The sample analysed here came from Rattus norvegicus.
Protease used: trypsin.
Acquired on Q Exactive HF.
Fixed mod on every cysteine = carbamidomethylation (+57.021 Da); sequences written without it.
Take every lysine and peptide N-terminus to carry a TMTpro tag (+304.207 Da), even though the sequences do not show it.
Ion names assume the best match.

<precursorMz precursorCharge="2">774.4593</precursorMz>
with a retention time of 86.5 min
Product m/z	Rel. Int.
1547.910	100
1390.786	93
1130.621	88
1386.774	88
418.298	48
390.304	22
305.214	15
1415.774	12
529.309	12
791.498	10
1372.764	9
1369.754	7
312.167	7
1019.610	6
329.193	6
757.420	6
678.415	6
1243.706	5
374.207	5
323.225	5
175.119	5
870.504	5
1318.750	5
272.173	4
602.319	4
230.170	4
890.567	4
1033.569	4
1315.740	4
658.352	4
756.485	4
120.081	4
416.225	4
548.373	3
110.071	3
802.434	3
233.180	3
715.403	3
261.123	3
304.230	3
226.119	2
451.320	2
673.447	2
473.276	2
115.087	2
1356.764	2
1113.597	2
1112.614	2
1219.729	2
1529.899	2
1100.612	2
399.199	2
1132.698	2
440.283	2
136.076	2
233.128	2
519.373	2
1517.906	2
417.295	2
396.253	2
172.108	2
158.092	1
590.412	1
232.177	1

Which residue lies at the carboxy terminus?
Arginine, i.e. R.

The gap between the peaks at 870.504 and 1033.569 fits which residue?
That is a gap of 163.065, so it matches tyrosine (Y) (residue mass 163.063).

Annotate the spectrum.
{"Imm-Y": 136.08, "y1-NH3": 158.09, "y1": 175.12, "intact tag": 305.21, "y3-NH3": 312.17, "y3": 329.19, "int PYL": 374.21, "a1": 390.30, "y4-NH3": 399.20, "y4": 416.23, "b1": 418.30, "int PYLV": 473.28, "y5": 529.31, "int PYLVE": 602.32, "y6": 658.35, "b3": 678.42, "int PYLVEL": 715.40, "y7": 757.42, "b4": 791.50, "y8": 870.50, "b5": 890.57, "b6": 1019.61, "y9": 1033.57, "y10-H2O": 1112.61, "y10-NH3": 1113.60, "y10": 1130.62, "b7": 1132.70, "b8": 1219.73, "prec": 1547.91}

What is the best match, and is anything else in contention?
{"LPYLVELSPGR": 0.99}

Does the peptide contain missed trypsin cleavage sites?
Zero missed sites.

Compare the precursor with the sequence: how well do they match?
That is an error of -0.2 ppm, since the calculated m/z is 774.4595.

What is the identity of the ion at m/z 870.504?
m/z: 870.504 | Ion: y8 | Description: the last 8 residues (LVELSPGR), charge 1+